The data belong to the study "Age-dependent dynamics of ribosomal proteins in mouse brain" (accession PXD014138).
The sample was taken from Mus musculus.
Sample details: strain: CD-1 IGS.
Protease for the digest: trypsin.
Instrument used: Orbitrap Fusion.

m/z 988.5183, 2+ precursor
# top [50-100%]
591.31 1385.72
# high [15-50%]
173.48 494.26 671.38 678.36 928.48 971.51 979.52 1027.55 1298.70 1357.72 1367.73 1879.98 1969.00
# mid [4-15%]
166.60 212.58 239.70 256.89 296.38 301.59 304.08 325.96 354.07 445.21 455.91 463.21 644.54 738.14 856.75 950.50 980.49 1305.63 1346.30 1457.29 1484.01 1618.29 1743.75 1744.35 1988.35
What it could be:
- RGATATLPC(cam)VLGTSPPSYK - 90%
Elemental formula: C86H142N24O27S
Precursor error: +1.2 ppm
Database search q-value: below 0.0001
Protein: Hyaluronan and proteoglycan link protein 2 (Hapln2, Q9ESM3)
Organism: Mus musculus
Measured neutral mass: 1975.022 Da
Residues whose order the peaks leave open: R1-L7, P8-C9, L11-T13, P16-K19
Explained peaks: 445.21 is int PPSY | 494.26 is y4 | 591.31 is y5 | 671.38 is b7 | 678.36 is y6 | 928.48 is b9 | 979.52 is prec-H2O²⁺ | 1027.55 is b10 | 1298.70 is b13 | 1305.63 is y12 | 1357.72 is a14 | 1367.73 is b14-H2O | 1385.72 is b14